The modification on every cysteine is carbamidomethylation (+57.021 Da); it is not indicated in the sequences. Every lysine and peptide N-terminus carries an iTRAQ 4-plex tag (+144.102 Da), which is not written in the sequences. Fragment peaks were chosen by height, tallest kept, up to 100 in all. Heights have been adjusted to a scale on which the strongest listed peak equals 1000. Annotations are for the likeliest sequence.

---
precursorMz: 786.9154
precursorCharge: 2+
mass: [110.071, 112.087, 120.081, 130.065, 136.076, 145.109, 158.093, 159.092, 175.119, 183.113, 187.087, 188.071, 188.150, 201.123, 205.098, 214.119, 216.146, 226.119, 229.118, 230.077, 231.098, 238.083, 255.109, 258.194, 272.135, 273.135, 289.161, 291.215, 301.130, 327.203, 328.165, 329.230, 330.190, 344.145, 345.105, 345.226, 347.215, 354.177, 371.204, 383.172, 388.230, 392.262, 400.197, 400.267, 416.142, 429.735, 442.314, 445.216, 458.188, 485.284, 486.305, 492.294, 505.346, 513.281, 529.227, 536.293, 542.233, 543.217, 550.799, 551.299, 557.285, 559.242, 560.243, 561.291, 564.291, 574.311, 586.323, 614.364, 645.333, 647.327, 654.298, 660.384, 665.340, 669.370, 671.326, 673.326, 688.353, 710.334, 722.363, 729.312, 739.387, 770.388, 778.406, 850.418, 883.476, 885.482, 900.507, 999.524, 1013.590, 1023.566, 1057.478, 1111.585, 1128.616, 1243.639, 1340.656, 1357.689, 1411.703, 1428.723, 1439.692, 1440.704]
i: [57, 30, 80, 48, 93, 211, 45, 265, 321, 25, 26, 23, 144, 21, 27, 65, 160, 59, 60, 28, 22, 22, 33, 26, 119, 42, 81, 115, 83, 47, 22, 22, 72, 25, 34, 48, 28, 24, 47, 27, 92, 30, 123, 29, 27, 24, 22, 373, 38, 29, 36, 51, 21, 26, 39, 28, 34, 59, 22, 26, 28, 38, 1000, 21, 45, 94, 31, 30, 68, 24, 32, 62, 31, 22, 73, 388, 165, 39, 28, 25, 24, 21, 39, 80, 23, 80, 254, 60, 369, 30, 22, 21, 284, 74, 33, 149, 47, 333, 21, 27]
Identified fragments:
* 175.119 = y1+
* 289.161 = y2+
* 388.230 = y3+
* 574.311 = y4+
* 688.353 = y5+
* 900.507 = y7+
* 1013.590 = y8+
* 1128.616 = y9+
* 1243.639 = y10+
* 1357.689 = y11+
* 216.146 = b1+
* 330.190 = b2+
* 445.216 = b3+
* 560.243 = b4+
* 673.326 = b5+
* 885.482 = b7+
* 999.524 = b8+
* 158.093 = y1-NH3+
* 272.135 = y2-NH3+
* 371.204 = y3-NH3+
* 557.285 = y4-NH3+
* 671.326 = y5-NH3+
* 770.388 = y6-NH3+
* 883.476 = y7-NH3+
* 1111.585 = y9-NH3+
* 1340.656 = y11-NH3+
* 542.233 = b4-H2O+
* 543.217 = b4-NH3+
* 188.150 = a1+
* 645.333 = a5+
* 778.406 = precursor-NH3++
* 201.123 = internal DI-CO
* 214.119 = internal VN
* 229.118 = internal DI
* 230.077 = internal ND
* 273.135 = internal NW-CO
* 301.130 = internal NW
* 327.203 = internal IVN
* 344.145 = internal DDI
* 345.105 = internal NDD
* 400.197 = internal VNW
* 458.188 = internal NDDI
* 513.281 = internal IVNW
* 112.087 = Imm-R-NH3
* 159.092 = Imm-W
* 145.109 = cleaved tag
Shortlist:
1. ANDDIIVNWVNR | confident
Chemical formula: C66[13C]3H109N20[15N]O21
Intensity explained: 73%
From protein: Plastin-3 (Pls3, Q99K51)
Position in protein: 519-530
Species: Mus musculus
Neutral mass: 1571.816 Da

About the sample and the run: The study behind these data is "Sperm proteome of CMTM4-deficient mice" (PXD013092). Species sampled: Mus musculus. Experimental condition: material: sperm; itraq mix: Cmtm4 knockout and wild type. The peptides result from digestion with trypsin. The instrument in this experiment was Q Exactive.